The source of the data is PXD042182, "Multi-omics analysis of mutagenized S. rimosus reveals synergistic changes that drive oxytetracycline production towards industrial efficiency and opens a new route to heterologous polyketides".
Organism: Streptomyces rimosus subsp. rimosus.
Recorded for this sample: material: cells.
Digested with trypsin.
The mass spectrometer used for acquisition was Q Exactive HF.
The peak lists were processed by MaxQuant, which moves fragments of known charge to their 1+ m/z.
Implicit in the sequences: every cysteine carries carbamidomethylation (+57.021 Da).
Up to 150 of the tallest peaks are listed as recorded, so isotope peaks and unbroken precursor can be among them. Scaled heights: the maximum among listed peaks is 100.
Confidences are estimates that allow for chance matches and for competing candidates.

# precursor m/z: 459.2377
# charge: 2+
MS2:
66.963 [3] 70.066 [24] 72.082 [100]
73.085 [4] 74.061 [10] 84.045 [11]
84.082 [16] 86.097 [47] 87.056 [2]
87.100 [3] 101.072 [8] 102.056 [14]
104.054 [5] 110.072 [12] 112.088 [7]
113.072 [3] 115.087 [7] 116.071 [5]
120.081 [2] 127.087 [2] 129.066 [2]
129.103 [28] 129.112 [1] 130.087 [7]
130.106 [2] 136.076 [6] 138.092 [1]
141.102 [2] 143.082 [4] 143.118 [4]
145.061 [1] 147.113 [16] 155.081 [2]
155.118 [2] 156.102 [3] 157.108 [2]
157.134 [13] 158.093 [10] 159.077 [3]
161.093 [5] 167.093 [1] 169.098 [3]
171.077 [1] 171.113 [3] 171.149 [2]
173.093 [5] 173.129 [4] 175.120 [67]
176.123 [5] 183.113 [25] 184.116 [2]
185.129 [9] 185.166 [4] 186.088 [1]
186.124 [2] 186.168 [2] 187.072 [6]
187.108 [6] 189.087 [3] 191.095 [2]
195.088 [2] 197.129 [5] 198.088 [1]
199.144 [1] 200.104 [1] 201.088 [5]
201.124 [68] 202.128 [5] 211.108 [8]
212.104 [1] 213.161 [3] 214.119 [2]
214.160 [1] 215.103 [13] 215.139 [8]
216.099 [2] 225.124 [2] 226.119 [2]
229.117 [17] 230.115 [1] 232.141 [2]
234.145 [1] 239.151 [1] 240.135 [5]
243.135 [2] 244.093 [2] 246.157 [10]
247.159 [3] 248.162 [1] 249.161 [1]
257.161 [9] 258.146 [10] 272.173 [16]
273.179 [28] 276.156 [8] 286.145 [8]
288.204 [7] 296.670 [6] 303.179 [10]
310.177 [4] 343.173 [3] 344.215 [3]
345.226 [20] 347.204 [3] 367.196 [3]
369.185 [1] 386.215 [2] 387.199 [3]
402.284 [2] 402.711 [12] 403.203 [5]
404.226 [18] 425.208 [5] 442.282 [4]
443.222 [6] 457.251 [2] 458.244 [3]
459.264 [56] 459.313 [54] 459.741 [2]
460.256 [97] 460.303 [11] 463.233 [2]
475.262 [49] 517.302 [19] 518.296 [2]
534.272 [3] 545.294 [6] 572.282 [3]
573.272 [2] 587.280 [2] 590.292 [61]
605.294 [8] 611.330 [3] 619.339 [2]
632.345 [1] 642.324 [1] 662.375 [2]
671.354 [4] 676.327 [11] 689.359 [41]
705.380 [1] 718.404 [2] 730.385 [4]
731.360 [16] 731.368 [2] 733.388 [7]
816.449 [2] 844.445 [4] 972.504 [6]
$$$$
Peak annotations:
175.120: y1 +R
246.157: y2 +A
303.179: y3 +G
404.226: y4 +T
475.262: y5 +A
590.292: y6 +D
689.359: y7 +V
229.117: b2 +EV
157.108: y1-H2O
158.093: y1-NH3
386.215: y4-H2O
387.199: y4-NH3
457.251: y5-H2O
572.282: y6-H2O
671.354: y7-H2O
211.108: b2-H2O
310.177: b3-H2O
425.208: b4-H2O
102.056: a1
201.124: a2
101.072: internal GA-CO
129.066: internal GA
155.081: internal AT-H2O
159.077: internal TG
171.149: internal VV-CO
173.093: internal AT
187.072: internal DA
187.108: internal VD-CO
199.144: internal VV
212.104: internal ATG-H2O
215.103: internal VD
230.115: internal ATG
72.082: imm V
74.061: imm T
84.045: imm E-H2O
112.088: imm R-NH3
129.112: imm R
73.085: imm V iso1
176.123: y1 iso1
202.128: a2 iso1
247.159: y2 iso1
Best hit: EVVDATGAR (high, 99%)
Modified residues: none; Precursor mass error: -0.6 ppm; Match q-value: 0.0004